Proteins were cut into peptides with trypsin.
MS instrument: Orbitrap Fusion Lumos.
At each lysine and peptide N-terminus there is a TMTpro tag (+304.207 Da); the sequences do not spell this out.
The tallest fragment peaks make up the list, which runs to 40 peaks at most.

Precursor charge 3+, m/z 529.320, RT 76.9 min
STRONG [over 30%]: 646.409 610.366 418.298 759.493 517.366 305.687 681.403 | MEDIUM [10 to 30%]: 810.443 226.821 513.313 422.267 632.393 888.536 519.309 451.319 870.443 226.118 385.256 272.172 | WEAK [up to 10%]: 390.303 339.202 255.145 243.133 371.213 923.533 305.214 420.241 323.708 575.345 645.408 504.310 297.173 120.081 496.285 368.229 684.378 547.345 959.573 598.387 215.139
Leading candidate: DVLIENFK (confidence 0.90)
Theoretical neutral mass: 1584.9372 Da
Matched intensity: 10%
Order taken from the database: I4-N6
Assignments:
120.08	imm. F
305.21	cleaved tag
420.24	b1
451.32	y1
519.31	b2
575.35	y7-NH3^2
598.39	y2
632.39	b3